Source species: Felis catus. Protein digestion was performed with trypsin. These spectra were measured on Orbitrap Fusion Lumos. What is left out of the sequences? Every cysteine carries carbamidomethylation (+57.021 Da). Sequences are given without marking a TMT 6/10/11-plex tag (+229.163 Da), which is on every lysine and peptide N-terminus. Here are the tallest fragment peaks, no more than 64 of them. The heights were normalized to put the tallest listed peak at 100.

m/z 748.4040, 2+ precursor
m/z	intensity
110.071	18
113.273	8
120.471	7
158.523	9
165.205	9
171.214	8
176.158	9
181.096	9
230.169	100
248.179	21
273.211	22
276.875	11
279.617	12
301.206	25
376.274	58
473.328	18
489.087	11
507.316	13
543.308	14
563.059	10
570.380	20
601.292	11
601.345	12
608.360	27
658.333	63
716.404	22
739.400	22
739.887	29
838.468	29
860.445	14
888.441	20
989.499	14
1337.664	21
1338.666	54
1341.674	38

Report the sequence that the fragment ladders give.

Precursor m/z 748.4040 at 2+ works out to 1494.793 Da neutral mass.

Reading from the C-terminal end, the y series starts at water plus a proton (19.018):
y1 376.274: +357.256 = K(+229.16)
y2 507.316: +131.042 = M
y3 608.360: +101.044 = T
y4 739.400: +131.040 = M
y5 838.468: +99.068 = V
Step from the last y ion to MH+: 657.33 = an unassigned stretch

Start at 1.007 (a proton) and follow the b series from the N-terminus:
b1 301.206: +300.199 = A with the terminal +229.16
b3 543.308: +242.102 = tentatively N + Q, order unknown
b4 658.333: +115.025 = D
b6 888.441: +230.108 = tentatively E + T, or M + V, order unknown
How far from the last b ion to MH+ minus water? 589.35 = an unassigned stretch

From these steps alone: A(242.102 Da)DVMTMK.

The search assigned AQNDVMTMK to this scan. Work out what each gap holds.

Gap 242.102 -> QN (242.102)
Calculated mass 1494.794 Da; observed 1494.793 Da.

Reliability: very high
Peak labels: 230.169 is cleaved tag; 273.211 is a1+; 301.206 is b1+; 376.274 is y1+; 507.316 is y2+; 543.308 is b3+; 608.360 is y3+; 658.333 is b4+; 739.400 is y4+; 739.887 is precursor-NH3++; 838.468 is y5+; 860.445 is a6+; 888.441 is b6+